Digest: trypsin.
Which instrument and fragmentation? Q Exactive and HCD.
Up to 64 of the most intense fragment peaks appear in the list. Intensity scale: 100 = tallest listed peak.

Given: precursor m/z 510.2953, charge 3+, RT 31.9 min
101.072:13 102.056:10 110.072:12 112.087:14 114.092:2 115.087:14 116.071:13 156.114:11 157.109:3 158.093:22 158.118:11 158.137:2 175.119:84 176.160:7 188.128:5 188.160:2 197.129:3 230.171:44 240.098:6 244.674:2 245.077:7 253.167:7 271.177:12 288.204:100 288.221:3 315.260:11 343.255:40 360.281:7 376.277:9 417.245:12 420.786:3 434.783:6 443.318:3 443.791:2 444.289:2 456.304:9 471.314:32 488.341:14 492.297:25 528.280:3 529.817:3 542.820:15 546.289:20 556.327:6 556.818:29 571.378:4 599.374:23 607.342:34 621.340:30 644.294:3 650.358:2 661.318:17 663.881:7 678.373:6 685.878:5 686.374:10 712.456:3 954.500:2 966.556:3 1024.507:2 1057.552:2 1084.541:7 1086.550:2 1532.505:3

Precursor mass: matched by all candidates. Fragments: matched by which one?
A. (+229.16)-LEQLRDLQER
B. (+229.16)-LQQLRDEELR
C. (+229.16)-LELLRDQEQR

It is B, (+229.16)-LQQLRDEELR. Matched b and y ions by option: 2 for A, 13 for B and 2 for C.

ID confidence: 99%
Interpreted peaks:
288.204 y2
175.119 y1
230.171 tag ion
343.255 b1
471.314 b2
621.340 b8++
556.818 b7++
492.297 b6++
599.374 b3
158.093 y1-NH3
546.289 y4
661.318 y5
112.087 imm(R-NH3)
101.072 imm(Q)
417.245 y3
271.177 y2-NH3
315.260 a1
102.056 imm(E)
245.077 DE internal
434.783 b5++
571.378 a3
157.109 y1-H2O
712.456 b4
966.556 b6-NH3
443.318 a2
644.294 y5-NH3
528.280 y4-H2O